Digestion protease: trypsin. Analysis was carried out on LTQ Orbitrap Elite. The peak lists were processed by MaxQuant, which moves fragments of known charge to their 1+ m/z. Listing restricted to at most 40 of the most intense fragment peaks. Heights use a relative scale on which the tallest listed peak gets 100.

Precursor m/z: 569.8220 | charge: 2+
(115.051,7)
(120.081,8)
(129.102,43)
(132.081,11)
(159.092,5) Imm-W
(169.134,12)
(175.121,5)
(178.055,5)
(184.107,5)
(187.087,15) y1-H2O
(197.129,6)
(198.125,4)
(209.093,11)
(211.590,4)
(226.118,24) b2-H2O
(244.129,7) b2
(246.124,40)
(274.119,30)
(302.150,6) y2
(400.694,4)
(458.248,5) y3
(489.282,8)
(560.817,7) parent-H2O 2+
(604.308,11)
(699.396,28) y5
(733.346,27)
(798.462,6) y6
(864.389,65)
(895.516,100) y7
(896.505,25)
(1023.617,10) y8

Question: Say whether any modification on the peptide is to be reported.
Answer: No, nothing to report.

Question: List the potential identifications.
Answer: DKPVQIRPW
Match probability: 0.99

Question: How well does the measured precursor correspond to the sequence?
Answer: m/z calculated: 569.8220. Resulting error: 0.0 ppm.

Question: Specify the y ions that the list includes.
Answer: y2, y3, y5, y6, y7 and y8.